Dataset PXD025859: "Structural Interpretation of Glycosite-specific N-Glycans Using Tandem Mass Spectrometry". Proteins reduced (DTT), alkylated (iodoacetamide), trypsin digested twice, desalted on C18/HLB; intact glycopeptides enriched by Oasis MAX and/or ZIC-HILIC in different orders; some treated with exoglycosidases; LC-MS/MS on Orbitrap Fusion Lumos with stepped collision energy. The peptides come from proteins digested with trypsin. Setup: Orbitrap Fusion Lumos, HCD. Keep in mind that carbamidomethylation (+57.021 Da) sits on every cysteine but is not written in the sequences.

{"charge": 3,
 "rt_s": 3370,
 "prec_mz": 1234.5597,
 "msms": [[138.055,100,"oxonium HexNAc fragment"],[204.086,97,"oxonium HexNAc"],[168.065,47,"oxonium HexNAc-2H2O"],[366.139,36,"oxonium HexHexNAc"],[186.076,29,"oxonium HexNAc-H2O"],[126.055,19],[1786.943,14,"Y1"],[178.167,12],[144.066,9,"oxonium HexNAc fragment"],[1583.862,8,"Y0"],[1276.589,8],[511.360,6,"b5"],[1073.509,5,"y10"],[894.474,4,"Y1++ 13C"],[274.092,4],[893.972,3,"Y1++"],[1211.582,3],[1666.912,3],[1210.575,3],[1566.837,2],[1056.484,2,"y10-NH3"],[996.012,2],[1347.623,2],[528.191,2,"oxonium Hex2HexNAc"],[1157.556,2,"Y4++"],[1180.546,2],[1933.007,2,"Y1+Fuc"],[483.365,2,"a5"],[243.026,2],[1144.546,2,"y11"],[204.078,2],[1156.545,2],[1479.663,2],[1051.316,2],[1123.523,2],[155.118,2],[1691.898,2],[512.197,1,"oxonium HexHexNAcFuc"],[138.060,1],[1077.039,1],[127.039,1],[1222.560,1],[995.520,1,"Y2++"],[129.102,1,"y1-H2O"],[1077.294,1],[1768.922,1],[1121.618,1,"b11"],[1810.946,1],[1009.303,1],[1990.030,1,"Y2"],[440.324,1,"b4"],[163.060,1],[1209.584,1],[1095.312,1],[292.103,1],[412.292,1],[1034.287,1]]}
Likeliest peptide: KVLVAPPSEEANTTK with an N-glycan of about 2118 Da, composition not settled
Certainty: 90%
Other possibilities: -
Observed mass: 3700.657 Da